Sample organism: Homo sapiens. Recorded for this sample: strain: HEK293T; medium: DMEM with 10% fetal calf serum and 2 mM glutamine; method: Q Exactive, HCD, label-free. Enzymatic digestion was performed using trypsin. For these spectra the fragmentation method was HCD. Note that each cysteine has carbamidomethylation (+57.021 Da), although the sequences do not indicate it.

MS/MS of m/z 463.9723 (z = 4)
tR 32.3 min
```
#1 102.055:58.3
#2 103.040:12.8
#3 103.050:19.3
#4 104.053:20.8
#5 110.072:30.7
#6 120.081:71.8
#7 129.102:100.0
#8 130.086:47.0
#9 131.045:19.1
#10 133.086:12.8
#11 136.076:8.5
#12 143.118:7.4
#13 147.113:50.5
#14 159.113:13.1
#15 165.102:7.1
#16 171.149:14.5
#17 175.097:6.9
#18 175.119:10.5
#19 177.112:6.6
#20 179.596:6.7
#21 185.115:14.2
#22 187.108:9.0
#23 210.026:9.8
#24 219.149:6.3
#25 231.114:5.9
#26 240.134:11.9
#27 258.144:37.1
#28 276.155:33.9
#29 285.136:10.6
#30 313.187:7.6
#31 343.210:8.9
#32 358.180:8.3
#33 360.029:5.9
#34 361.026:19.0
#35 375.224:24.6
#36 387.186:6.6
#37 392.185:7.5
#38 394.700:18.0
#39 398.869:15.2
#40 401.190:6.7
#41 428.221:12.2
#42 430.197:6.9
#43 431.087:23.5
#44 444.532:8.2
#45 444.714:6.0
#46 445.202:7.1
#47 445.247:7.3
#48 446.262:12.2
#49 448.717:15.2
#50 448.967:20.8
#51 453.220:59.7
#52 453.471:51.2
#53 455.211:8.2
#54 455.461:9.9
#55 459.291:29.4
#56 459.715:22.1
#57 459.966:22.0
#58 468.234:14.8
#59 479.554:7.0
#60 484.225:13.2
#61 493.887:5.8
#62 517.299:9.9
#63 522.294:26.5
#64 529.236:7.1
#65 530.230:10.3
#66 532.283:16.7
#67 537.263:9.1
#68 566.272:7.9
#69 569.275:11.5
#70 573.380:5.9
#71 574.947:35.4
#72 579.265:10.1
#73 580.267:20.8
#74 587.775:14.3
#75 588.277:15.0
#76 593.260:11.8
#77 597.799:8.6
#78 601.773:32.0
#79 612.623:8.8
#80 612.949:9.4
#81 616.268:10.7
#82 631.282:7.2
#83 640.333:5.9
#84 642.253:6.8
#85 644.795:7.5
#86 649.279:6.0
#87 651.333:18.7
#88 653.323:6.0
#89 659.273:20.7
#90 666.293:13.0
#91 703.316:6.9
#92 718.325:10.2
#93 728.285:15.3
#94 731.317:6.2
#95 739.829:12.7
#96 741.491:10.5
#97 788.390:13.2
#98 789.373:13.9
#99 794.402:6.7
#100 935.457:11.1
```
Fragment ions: immonium E (102.055); a1 (103.050); immonium M (104.053); immonium H (110.072); immonium F (120.081); y1-18 (129.102); y1-17 (130.086); b1 (131.045); y1 (147.113); y2-18 (258.144); y2 (276.155); int(FH) (285.136); y3 (375.224); y6^2+ (394.700); y9^3+ (398.869); b3 (401.190); b10^3+ (444.532); y7^2+ (468.234); y4 (522.294); int(NREE) (529.236); b4 (530.230); y8^2+ (532.283); y13^3+ (574.947); b9-17^2+ (593.260); y9^2+ (597.799); b9^2+ (601.773); a5 (631.282); b5-17 (642.253); y5 (651.333); y10-18^2+ (653.323); b5 (659.273); b10^2+ (666.293); y11-17^2+ (718.325); b11-17^2+ (731.317); b11^2+ (739.829); y6 (788.390); y7 (935.457)
Likeliest peptide: (carb)-SNREEMKFHEFVEK
Match confidence: 0.99
PTMs: carbamylation on the N-terminus
Molecular formula: C80H121N23O26S
Explained intensity: 53%
Organism: Homo sapiens